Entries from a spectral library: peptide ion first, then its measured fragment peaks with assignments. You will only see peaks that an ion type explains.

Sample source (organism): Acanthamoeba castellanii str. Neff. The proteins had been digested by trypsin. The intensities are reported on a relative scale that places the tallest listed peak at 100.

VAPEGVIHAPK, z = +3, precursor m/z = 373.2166
101.108 (1) (immonium K)
102.055 (1) (immonium E)
110.072 (16) (immonium H)
129.102 (12) (y1-18)
130.087 (3) (y1-17)
141.102 (4) (int AP-28)
143.118 (48) (a2)
147.113 (8) (y1)
169.097 (5) (int AP)
171.113 (25) (b2)
181.109 (1) (int HA-28)
185.165 (7) (int VI-28)
187.071 (1) (int EG)
199.108 (23) (int PE-28)
209.103 (7) (int HA)
213.160 (2) (int VI)
226.155 (7) (y2-18)
227.103 (15) (int PE)
244.166 (32) (y2)
251.150 (3) (int IH)
284.124 (8) (int PEG)
286.141 (2) (int EGV)
315.203 (16) (y3)
322.187 (7) (int IHA)
383.192 (15) (int PEGV)
407.241 (5) (int GVIH)
421.254 (1) (int VIHA)
434.250 (1) (y4-18)
452.262 (20) (y4)
454.225 (1) (b5)
486.266 (1) (b10^2)
496.276 (8) (int PEGVI)
565.346 (15) (y5)
633.335 (26) (int PEGVIH)
664.416 (2) (y6)
721.435 (42) (y7)
832.466 (28) (y8-18)
850.478 (34) (y8)
929.518 (4) (y9-18)
947.523 (100) (y9)
1018.568 (3) (y10)
Confidence in the match: 0.99

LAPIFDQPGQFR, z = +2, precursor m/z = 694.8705
101.072 (1) (immonium Q)
120.081 (3) (immonium F)
157.134 (6) (a2)
169.097 (2) (int AP)
175.119 (3) (y1)
183.149 (48) (int PI-28)
185.129 (4) (b2)
211.144 (26) (int PI)
233.165 (1) (int IF-28)
261.159 (1) (int IF)
282.181 (6) (b3)
322.187 (3) (y2)
358.213 (6) (int PIF)
367.270 (1) (a4)
391.161 (2) (int FDQ)
395.266 (1) (b4)
450.246 (1) (y3)
473.240 (11) (int PIFD)
507.268 (3) (y4)
587.294 (3) (y5-17)
601.298 (6) (int PIFDQ)
604.321 (49) (y5)
715.355 (7) (y6-17)
732.379 (34) (y6)
830.381 (2) (y7-17)
847.406 (33) (y7)
977.451 (3) (y8-17)
994.475 (100) (y8)
1107.560 (20) (y9)
1187.591 (4) (y10-17)
1204.613 (69) (y10)
1275.647 (6) (y11)
Confidence in the match: 0.99